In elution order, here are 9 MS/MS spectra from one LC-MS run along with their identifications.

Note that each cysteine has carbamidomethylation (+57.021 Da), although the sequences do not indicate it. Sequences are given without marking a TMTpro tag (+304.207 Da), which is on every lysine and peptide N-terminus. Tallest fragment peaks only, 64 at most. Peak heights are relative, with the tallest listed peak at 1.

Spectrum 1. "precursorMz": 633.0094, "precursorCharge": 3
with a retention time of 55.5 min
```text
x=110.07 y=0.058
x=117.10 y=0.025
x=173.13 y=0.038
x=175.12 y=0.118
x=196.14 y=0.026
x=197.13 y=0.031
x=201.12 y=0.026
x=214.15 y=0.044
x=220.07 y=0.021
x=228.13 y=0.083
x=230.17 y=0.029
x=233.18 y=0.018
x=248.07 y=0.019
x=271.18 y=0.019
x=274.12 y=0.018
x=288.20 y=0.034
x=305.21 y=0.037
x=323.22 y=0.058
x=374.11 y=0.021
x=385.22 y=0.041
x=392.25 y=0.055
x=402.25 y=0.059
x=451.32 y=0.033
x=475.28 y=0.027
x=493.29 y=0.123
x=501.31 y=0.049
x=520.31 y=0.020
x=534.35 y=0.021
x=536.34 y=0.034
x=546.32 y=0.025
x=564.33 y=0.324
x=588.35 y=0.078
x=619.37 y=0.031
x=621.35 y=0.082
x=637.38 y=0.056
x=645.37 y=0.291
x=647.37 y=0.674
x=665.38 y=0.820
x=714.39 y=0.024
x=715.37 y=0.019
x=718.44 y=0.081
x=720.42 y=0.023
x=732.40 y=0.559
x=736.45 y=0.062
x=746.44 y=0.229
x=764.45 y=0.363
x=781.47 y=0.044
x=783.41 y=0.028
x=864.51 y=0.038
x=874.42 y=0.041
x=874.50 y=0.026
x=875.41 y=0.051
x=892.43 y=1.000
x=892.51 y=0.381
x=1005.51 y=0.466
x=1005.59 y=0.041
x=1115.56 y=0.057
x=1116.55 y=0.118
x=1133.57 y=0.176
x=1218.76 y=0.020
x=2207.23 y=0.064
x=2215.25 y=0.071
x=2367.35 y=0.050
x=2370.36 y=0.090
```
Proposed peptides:
- STATVQICSGSVNLR (prob. 99%)
Identified fragments:
175.12: y1
288.20: y2
402.25: y3
501.31: y4
588.35: y5
645.37: y6
732.40: y7
892.43: y8
1005.51: y9
1133.57: y10
392.25: b1
493.29: b2
564.33: b3
665.38: b4
764.45: b5
892.51: b6
1005.59: b7
271.18: y2-NH3
385.22: y3-NH3
714.39: y7-H2O
715.37: y7-NH3
874.42: y8-H2O
875.41: y8-NH3
1115.56: y10-H2O
1116.55: y10-NH3
475.28: b2-H2O
546.32: b3-H2O
647.37: b4-H2O
746.44: b5-H2O
874.50: b6-H2O
536.34: a3
637.38: a4
736.45: a5
864.51: a6
173.13: int. TV-CO
201.12: int. TV
220.07: int. CS-CO
228.13: int. VQ
248.07: int. CS
274.12: int. IC
305.21: whole tag

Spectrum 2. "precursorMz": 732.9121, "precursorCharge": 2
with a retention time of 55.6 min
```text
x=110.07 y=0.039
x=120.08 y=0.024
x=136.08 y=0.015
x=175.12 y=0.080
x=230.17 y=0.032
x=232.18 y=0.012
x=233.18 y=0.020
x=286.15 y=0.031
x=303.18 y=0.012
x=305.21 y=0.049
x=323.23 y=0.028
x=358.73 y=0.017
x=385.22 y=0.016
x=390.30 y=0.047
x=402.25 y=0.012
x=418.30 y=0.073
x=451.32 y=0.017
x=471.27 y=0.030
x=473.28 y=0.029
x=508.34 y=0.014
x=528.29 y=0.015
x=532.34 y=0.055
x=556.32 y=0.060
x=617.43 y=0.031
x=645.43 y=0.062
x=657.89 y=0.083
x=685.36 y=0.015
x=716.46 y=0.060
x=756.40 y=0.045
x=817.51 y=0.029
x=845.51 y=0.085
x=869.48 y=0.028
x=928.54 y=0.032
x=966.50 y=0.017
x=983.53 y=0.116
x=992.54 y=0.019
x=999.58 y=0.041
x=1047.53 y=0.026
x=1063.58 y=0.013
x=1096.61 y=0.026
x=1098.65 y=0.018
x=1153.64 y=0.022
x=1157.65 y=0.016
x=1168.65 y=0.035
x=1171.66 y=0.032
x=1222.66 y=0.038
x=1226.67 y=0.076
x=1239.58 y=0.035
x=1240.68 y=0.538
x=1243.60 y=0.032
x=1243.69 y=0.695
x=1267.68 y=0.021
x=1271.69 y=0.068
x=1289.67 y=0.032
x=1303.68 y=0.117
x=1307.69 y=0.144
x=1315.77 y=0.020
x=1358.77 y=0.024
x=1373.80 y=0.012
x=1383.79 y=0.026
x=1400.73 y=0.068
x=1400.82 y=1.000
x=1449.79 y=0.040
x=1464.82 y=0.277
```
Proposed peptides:
- INIAEM[Oxidation]AVQR (prob. 90%)
Identified fragments:
175.12: y1
303.18: y2
402.25: y3
473.28: y4
1047.53: y9
418.30: b1
532.34: b2
645.43: b3
716.46: b4
845.51: b5
992.54: b6
1063.58: b7
286.15: y2-NH3
385.22: y3-NH3
556.32: y5-CH4SO
685.36: y6-CH4SO
756.40: y7-CH4SO
869.48: y8-CH4SO
983.53: y9-CH4SO
928.54: b6-CH4SO
999.58: b7-CH4SO
1098.65: b8-CH4SO
390.30: a1
617.43: a3
817.51: a5
1464.82: precursor
305.21: whole tag

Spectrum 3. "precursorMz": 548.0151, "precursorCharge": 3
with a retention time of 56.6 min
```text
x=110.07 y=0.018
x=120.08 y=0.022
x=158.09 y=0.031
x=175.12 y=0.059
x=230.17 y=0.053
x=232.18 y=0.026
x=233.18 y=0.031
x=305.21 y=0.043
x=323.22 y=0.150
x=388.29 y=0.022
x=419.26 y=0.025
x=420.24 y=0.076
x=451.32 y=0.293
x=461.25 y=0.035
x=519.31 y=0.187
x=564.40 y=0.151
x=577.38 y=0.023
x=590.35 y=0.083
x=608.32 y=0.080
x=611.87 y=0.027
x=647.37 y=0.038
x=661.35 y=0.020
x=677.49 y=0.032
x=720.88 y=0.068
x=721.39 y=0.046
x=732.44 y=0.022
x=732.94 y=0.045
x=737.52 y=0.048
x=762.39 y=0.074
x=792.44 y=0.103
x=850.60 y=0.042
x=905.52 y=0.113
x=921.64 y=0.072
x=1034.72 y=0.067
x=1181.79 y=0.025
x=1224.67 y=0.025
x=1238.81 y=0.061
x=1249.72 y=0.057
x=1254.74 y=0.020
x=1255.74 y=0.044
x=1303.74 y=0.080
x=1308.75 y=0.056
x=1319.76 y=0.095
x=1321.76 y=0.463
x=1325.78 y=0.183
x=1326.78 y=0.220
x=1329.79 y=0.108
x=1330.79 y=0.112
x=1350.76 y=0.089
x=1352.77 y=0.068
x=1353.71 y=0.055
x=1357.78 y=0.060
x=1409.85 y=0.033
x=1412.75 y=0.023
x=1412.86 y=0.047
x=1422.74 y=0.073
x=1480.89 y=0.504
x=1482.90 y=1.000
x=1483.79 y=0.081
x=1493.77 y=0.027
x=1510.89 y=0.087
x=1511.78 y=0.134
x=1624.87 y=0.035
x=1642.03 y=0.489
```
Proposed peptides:
- KIAIFGATGR (prob. 90%)
Identified fragments:
175.12: y1
461.25: y5
608.32: y6
792.44: y8
905.52: y9
737.52: b1
850.60: b2
921.64: b3
1034.72: b4
1181.79: b5
1238.81: b6
158.09: y1-NH3
1642.03: precursor
120.08: F immonium
305.21: whole tag

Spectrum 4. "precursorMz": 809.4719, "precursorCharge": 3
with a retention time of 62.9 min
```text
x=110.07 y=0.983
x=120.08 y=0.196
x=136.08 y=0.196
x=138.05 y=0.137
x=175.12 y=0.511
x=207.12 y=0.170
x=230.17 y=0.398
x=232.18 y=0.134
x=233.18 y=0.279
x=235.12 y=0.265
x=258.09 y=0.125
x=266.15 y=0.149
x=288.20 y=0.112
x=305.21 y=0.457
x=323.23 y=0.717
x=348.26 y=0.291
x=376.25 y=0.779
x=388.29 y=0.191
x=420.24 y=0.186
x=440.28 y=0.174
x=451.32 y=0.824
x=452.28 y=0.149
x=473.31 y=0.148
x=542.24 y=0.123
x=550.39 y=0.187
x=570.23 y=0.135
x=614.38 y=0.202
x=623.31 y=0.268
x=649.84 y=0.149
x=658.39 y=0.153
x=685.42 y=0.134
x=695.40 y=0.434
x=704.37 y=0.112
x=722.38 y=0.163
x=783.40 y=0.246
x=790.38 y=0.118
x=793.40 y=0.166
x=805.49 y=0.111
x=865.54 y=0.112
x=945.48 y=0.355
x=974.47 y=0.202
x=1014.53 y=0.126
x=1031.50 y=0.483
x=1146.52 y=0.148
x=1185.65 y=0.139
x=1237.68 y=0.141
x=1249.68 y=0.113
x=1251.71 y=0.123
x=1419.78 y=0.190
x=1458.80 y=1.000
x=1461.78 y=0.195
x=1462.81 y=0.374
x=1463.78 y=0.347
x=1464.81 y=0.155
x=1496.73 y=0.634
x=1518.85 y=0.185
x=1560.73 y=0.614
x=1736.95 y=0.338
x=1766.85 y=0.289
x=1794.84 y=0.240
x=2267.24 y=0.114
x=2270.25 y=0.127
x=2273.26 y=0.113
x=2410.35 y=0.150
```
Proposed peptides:
- DIKPDNVLLDVNGHIR (prob. 90%)
Identified fragments:
175.12: y1
288.20: y2
695.40: y6
1461.78: y13
420.24: b1
793.40: y7-NH3
722.38: y13-H2O^2+
110.07: H immonium
305.21: whole tag

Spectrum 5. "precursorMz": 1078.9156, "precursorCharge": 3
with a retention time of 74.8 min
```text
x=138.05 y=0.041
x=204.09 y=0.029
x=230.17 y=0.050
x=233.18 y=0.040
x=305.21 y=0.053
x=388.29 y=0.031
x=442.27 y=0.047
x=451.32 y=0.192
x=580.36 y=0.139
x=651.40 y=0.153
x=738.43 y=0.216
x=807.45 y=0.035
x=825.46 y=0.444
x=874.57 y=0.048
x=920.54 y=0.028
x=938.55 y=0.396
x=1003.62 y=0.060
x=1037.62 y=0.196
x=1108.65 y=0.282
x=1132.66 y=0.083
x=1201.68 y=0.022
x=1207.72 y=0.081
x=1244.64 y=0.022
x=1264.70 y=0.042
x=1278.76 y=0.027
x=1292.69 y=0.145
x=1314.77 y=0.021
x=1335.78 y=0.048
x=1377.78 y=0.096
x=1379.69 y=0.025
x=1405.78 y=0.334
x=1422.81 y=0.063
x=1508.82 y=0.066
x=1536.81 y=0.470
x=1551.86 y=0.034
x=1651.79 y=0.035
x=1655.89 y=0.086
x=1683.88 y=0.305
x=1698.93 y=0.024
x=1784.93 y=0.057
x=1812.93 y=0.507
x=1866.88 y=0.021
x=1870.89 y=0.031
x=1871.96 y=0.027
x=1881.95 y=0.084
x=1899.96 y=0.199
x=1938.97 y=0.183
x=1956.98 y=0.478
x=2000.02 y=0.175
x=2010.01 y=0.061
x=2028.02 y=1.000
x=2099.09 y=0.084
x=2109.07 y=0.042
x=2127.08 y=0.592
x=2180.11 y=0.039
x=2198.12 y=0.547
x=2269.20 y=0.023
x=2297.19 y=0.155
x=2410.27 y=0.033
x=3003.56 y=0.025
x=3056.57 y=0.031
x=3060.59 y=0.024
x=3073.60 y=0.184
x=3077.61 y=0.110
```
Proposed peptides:
- HKEECLMFESGAVAVLSSAEK (prob. 99%)
Identified fragments:
451.32: y1
580.36: y2
651.40: y3
738.43: y4
825.46: y5
938.55: y6
1037.62: y7
1108.65: y8
1207.72: y9
1278.76: y10
1335.78: y11
1422.81: y12
1551.86: y13
1698.93: y14
442.27: b1
874.57: b2
1003.62: b3
1132.66: b4
1292.69: b5
1405.78: b6
1536.81: b7
1683.88: b8
1812.93: b9
1899.96: b10
1956.98: b11
2028.02: b12
2127.08: b13
2198.12: b14
2297.19: b15
2410.27: b16
807.45: y5-H2O
920.54: y6-H2O
1881.95: b10-H2O
1938.97: b11-H2O
2010.01: b12-H2O
2109.07: b13-H2O
2180.11: b14-H2O
1264.70: a5
1377.78: a6
1508.82: a7
1655.89: a8
1784.93: a9
1871.96: a10
2000.02: a12
2099.09: a13
2269.20: a15
305.21: whole tag

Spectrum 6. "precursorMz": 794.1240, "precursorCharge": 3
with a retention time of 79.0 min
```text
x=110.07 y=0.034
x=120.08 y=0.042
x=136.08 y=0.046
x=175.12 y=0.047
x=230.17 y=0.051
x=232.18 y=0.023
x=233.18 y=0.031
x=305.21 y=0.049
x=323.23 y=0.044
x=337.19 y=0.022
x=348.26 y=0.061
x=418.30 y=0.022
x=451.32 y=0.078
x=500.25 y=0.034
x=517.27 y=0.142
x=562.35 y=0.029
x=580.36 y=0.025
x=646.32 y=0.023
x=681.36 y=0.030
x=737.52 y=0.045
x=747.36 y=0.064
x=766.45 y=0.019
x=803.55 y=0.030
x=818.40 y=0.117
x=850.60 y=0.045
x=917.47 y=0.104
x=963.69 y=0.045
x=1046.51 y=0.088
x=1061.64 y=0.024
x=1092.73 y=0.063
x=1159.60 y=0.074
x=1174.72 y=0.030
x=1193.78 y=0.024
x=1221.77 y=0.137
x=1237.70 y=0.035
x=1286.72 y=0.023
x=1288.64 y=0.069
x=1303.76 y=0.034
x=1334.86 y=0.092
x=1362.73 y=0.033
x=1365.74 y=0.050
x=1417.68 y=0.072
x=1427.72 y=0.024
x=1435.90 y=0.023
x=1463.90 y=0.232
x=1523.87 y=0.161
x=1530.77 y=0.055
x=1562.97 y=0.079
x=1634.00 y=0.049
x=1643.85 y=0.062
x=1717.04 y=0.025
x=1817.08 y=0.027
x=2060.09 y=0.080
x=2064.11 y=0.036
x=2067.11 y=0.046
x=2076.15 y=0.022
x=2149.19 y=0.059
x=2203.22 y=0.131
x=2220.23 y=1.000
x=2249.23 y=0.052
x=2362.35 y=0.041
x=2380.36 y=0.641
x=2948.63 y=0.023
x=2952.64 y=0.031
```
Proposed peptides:
- KLLEELEVATEPTGSR (prob. 99%)
Identified fragments:
175.12: y1
517.27: y5
646.32: y6
747.36: y7
818.40: y8
917.47: y9
1046.51: y10
1159.60: y11
1288.64: y12
1417.68: y13
1530.77: y14
1643.85: y15
737.52: b1
850.60: b2
963.69: b3
1092.73: b4
1221.77: b5
1334.86: b6
1463.90: b7
1562.97: b8
1634.00: b9
500.25: y5-NH3
1717.04: b10-H2O
1193.78: a5
1435.90: a7
2380.36: precursor
305.21: whole tag

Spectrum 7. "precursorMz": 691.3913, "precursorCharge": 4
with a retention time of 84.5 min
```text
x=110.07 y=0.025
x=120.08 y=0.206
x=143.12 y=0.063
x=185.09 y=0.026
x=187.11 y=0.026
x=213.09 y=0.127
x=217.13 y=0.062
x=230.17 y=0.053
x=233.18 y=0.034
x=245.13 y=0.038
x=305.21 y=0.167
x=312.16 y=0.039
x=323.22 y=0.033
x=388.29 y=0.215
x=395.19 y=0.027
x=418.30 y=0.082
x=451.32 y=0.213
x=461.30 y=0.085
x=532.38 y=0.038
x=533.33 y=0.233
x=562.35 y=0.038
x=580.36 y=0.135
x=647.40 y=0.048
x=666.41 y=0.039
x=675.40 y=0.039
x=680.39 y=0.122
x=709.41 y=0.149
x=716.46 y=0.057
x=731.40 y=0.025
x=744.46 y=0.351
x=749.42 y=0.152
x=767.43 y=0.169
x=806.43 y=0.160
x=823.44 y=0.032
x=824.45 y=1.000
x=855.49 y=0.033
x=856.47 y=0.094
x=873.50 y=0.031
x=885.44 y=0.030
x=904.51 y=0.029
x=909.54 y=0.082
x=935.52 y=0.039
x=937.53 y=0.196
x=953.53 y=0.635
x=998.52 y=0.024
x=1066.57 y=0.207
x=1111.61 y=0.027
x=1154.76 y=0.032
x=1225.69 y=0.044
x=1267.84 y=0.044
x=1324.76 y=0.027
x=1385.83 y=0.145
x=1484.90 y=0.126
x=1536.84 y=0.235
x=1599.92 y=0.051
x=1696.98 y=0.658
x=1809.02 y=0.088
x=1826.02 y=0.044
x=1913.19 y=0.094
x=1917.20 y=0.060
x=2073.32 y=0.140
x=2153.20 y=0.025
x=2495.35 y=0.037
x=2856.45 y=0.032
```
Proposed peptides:
- LDFSGIEPDVKPFEEK (prob. 99%)
Identified fragments:
451.32: y1
580.36: y2
709.41: y3
856.47: y4
953.53: y5
1385.83: y6
1484.90: y7
1599.92: y8
1696.98: y9
1826.02: y10
418.30: b1
533.33: b2
680.39: b3
767.43: b4
824.45: b5
937.53: b6
1066.57: b7
562.35: y2-H2O
935.52: y5-H2O
904.51: y10-H2O^2+
749.42: b4-H2O
806.43: b5-H2O
909.54: a6
185.09: int. PD-CO
213.09: int. PD
217.13: int. PF-CO
245.13: int. PF
312.16: int. PDV
532.38: int. VK
647.40: int. DVK
744.46: int. PDVK
120.08: F immonium
305.21: whole tag

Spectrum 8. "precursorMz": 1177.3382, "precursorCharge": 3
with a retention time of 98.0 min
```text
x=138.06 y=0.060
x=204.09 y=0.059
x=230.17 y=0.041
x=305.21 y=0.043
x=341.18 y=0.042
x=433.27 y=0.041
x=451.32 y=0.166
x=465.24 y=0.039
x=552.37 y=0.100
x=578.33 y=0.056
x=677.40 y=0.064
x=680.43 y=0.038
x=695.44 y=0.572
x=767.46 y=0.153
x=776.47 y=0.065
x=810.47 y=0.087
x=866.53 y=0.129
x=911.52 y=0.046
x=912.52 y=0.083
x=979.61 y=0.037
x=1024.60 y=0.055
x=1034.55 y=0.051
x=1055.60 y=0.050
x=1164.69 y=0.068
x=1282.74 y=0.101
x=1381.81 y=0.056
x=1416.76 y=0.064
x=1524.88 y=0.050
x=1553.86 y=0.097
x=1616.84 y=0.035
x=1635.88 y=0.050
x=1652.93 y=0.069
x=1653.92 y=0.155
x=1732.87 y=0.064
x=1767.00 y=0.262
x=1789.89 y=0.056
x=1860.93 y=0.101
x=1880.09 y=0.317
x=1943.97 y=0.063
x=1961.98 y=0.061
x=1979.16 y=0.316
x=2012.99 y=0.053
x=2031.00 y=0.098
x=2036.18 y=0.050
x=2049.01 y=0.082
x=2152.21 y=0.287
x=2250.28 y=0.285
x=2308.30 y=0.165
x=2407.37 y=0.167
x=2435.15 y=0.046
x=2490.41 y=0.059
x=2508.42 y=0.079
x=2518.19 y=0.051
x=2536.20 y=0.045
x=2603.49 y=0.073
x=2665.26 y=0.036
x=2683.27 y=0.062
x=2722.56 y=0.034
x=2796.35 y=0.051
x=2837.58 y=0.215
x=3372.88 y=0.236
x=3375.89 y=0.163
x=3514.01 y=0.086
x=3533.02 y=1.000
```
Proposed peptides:
- CIVVEEGKEILVGDVGVTITDPFK (prob. 90%)
Identified fragments:
451.32: y1
695.44: y3
810.47: y4
911.52: y5
1024.60: y6
465.24: b1
578.33: b2
677.40: b3
776.47: b4
1034.55: b6
1652.93: b9
1524.88: y23-NH3^2+
1635.88: b9-NH3
305.21: whole tag
Probably mixed in: QPLQFHVFDAEDGATSPSSDTFLGSTECTLGQIVSQTK [z=4] - y2 552.37, y3 680.43, y4 767.46, y5 866.53, y6 979.61, b6 1055.60, y8 1164.69, b9 1416.76, b11 1616.84

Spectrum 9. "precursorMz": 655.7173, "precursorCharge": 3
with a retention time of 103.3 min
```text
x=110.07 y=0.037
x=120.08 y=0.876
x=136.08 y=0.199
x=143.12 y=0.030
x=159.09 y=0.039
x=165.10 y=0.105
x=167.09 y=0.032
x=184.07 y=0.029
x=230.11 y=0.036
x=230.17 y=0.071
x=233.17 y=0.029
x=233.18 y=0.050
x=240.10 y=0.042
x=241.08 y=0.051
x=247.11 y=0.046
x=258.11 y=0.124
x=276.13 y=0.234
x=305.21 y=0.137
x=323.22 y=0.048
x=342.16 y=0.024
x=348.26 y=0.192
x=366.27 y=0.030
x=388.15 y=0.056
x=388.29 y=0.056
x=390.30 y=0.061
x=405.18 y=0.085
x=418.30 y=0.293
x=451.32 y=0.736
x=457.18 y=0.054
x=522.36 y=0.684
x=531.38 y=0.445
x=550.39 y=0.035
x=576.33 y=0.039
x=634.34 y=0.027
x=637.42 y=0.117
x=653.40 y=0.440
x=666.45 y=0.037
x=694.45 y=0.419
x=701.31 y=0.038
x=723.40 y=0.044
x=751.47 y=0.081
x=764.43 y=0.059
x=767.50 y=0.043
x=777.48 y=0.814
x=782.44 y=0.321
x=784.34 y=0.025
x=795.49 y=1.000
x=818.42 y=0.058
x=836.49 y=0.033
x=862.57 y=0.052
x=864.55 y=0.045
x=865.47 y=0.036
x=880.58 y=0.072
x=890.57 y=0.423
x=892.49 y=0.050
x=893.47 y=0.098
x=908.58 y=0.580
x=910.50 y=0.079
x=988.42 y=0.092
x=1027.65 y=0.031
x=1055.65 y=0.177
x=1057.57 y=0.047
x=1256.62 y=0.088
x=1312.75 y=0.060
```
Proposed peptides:
- LIYTIFQEMAK (prob. 99%)
Identified fragments:
451.32: y1
522.36: y2
653.40: y3
782.44: y4
910.50: y5
1057.57: y6
418.30: b1
531.38: b2
694.45: b3
795.49: b4
908.58: b5
1055.65: b6
1312.75: b8
764.43: y4-H2O
892.49: y5-H2O
893.47: y5-NH3
777.48: b4-H2O
890.57: b5-H2O
390.30: a1
666.45: a3
767.50: a4
880.58: a5
1027.65: a6
230.11: int. QE-CO
240.10: int. QE-H2O
258.11: int. QE
276.13: int. FQ
405.18: int. FQE
120.08: F immonium
136.08: Y immonium
305.21: whole tag

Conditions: The sample derives from Rattus norvegicus. Sample details: material: hippocampus; time: aged (70 weeks old at start); tmt mix: ethanol gavage and water gavage rats; fraction: 3. Protease for the digest: trypsin. Instrument for these spectra: Q Exactive HF.